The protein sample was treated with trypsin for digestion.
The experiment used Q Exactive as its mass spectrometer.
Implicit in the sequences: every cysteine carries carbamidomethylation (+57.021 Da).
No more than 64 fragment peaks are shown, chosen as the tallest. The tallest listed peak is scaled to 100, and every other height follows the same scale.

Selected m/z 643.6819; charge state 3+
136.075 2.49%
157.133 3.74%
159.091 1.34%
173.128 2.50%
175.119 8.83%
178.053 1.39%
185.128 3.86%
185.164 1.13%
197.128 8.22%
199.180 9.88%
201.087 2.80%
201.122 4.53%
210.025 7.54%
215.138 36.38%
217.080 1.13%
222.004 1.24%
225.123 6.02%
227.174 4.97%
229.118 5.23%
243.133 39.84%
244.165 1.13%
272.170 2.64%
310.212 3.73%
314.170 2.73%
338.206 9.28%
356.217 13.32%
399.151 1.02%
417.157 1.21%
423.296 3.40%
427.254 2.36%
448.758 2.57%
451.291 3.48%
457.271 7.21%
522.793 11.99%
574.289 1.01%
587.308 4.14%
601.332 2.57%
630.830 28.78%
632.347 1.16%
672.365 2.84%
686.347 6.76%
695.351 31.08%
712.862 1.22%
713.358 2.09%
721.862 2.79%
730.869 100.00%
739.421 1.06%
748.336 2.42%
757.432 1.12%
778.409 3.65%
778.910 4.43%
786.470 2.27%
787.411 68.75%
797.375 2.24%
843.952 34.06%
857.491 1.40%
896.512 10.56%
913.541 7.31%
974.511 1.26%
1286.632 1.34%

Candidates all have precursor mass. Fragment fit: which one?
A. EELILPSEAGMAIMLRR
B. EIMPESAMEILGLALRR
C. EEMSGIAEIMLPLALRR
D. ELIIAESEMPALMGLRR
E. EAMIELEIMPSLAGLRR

The answer is D. Matches among the b and y ions: 1 for A, 3 for B, 1 for C, 12 for D and 2 for E.

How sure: 99%
Explained peaks:
* 157.133 = int(IA-CO)
* 175.119 = y1
* 185.128 = int(IA)
* 199.180 = int(LI-CO)
* 201.087 = int(AE)
* 215.138 = a2
* 217.080 = int(ES)
* 225.123 = b2-H2O
* 227.174 = int(LI)
* 243.133 = b2
* 314.170 = int(IAE)
* 338.206 = b3-H2O
* 356.217 = b3
* 427.254 = int(IIAE)
* 448.758 = y8-NH3++
* 451.291 = b4-H2O
* 457.271 = y8++
* 522.793 = y9++
* 587.308 = y10++
* 630.830 = y11++
* 686.347 = y12-H2O++
* 695.351 = y12++
* 721.862 = y13-H2O++
* 730.869 = y13++
* 778.409 = y14-H2O++
* 778.910 = y14-H2O++ isotope
* 787.411 = y14++
* 843.952 = y15++
* 896.512 = y8-NH3
* 913.541 = y8